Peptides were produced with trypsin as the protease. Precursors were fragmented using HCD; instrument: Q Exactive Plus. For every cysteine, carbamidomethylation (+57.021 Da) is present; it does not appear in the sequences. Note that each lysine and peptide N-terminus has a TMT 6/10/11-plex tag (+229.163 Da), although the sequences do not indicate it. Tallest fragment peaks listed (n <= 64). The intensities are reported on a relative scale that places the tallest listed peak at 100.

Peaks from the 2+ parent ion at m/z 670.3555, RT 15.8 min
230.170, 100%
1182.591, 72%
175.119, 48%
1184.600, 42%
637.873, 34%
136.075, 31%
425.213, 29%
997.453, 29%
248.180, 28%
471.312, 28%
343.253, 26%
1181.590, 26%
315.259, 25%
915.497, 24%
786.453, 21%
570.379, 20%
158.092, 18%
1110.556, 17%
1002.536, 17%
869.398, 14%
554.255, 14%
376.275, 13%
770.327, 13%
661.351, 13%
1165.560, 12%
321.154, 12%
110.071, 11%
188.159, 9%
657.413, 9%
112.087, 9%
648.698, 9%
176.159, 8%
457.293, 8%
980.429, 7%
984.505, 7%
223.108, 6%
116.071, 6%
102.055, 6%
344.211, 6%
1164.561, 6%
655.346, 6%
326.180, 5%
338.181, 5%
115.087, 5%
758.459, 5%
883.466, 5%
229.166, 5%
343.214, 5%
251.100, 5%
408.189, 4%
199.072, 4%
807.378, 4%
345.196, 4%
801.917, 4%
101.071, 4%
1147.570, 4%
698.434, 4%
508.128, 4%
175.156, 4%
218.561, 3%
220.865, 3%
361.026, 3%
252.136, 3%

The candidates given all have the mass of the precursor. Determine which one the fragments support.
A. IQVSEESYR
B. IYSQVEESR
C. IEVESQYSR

Option A, IQVSEESYR. The matched b and y ions number 14 for A, 3 for B and 5 for C.

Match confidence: 0.99
Ions assigned: 175.119 y1 | 338.181 y2 | 425.213 y3 | 554.255 y4 | 770.327 y6 | 869.398 y7 | 997.453 y8 | 343.253 b1 | 471.312 b2 | 570.379 b3 | 657.413 b4 | 786.453 b5 | 915.497 b6 | 1002.536 b7 | 158.092 y1-NH3 | 321.154 y2-NH3 | 408.189 y3-NH3 | 980.429 y8-NH3 | 1147.570 b8-H2O | 315.259 a1 | 758.459 a5 | 661.351 prec-H2O++ | 223.108 internal SY-CO | 251.100 internal SY | 101.071 imm. Q | 102.055 imm. E | 112.087 imm. R-NH3 | 136.075 imm. Y | 230.170 cleaved tag